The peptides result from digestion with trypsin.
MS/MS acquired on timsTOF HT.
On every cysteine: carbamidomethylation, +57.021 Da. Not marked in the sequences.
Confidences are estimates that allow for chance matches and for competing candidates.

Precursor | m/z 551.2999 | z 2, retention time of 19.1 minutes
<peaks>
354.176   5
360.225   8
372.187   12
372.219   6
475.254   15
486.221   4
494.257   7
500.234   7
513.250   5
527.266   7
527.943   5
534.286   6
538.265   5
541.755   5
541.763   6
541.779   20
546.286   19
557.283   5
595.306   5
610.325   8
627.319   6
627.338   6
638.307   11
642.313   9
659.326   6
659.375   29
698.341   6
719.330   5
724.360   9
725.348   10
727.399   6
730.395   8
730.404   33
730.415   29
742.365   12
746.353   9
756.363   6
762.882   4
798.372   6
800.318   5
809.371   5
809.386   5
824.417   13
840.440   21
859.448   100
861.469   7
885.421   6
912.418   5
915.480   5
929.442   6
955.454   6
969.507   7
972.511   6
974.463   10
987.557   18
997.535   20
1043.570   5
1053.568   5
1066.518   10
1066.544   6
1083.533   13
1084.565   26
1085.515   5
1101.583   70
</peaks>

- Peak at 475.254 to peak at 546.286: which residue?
  Peak-to-peak difference 71.032; matches alanine (A), residue mass 71.037.

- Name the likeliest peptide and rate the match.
  NKEALADVNK
Reliability: firm

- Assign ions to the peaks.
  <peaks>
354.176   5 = b3-H2O
360.225   8 = y3
372.187   12 = b3
372.219   6 = unknown
475.254   15 = y4
486.221   4 = unknown
494.257   7 = unknown
500.234   7 = unknown
513.250   5 = unknown
527.266   7 = unknown
527.943   5 = unknown
534.286   6 = unknown
538.265   5 = unknown
541.755   5 = unknown
541.763   6 = unknown
541.779   20 = unknown
546.286   19 = y5
557.283   5 = unknown
595.306   5 = unknown
610.325   8 = b6-NH3
627.319   6 = unknown
627.338   6 = b6
638.307   11 = unknown
642.313   9 = unknown
659.326   6 = unknown
659.375   29 = y6
698.341   6 = unknown
719.330   5 = unknown
724.360   9 = b7-H2O
725.348   10 = b7-NH3
727.399   6 = unknown
730.395   8 = unknown
730.404   33 = y7
730.415   29 = unknown
742.365   12 = b7
746.353   9 = unknown
756.363   6 = unknown
762.882   4 = unknown
798.372   6 = unknown
800.318   5 = unknown
809.371   5 = unknown
809.386   5 = unknown
824.417   13 = b8-NH3
840.440   21 = unknown
859.448   100 = y8
861.469   7 = unknown
885.421   6 = unknown
912.418   5 = unknown
915.480   5 = unknown
929.442   6 = unknown
955.454   6 = unknown
969.507   7 = unknown
972.511   6 = unknown
974.463   10 = unknown
987.557   18 = y9
997.535   20 = unknown
1043.570   5 = unknown
1053.568   5 = unknown
1066.518   10 = unknown
1066.544   6 = unknown
1083.533   13 = unknown
1084.565   26 = unknown
1085.515   5 = unknown
1101.583   70 = prec
</peaks>

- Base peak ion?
  The annotation at m/z 859.448 is y8, which stands for the last 8 residues (EALADVNK), charge 1+.